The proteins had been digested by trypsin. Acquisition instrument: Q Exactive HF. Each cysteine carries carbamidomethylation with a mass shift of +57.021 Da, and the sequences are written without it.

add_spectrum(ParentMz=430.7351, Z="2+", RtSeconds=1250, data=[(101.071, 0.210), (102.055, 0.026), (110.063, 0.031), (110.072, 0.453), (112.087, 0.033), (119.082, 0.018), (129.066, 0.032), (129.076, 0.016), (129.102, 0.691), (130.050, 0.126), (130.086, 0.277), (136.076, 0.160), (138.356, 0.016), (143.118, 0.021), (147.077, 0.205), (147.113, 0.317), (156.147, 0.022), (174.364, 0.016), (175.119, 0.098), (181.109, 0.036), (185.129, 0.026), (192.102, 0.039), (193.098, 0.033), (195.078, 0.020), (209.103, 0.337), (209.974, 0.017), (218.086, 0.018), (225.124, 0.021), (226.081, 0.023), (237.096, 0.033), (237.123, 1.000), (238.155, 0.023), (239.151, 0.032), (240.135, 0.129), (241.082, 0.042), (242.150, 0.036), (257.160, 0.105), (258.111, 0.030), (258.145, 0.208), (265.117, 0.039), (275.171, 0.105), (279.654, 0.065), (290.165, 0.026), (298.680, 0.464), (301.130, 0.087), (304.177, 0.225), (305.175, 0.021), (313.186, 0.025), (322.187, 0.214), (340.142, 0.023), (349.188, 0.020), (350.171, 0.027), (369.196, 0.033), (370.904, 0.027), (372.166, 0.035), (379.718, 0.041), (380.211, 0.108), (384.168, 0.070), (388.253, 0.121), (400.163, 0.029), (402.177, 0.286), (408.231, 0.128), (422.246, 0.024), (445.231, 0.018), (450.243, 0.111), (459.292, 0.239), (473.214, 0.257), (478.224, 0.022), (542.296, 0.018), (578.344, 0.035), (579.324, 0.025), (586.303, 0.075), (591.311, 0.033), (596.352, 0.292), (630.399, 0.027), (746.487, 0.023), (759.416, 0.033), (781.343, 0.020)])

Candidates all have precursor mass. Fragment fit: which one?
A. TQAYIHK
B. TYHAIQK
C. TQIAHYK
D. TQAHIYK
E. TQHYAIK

B fits best. b and y ions with a match: 3 for A, 12 for B, 3 for C, 3 for D and 3 for E.

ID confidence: 99%
Interpreted peaks: 101.07 (imm Q) | 110.07 (imm H) | 129.10 (y1-H2O) | 130.09 (y1-NH3) | 136.08 (imm Y) | 147.11 (y1) | 181.11 (HA-CO internal) | 185.13 (AI internal) | 209.10 (HA internal) | 237.12 (a2) | 242.15 (IQ internal) | 257.16 (y2-H2O) | 258.15 (y2-NH3) | 265.12 (b2) | 275.17 (y2) | 290.17 (y5-NH3(2+)) | 298.68 (y5(2+)) | 301.13 (YH internal) | 313.19 (AIQ internal) | 322.19 (HAI internal) | 372.17 (YHA internal) | 380.21 (y6(2+)) | 384.17 (b3-H2O) | 388.25 (y3) | 402.18 (b3) | 450.24 (HAIQ internal) | 459.29 (y4) | 473.21 (b4) | 579.32 (y5-NH3) | 586.30 (b5) | 596.35 (y5) | 759.42 (y6)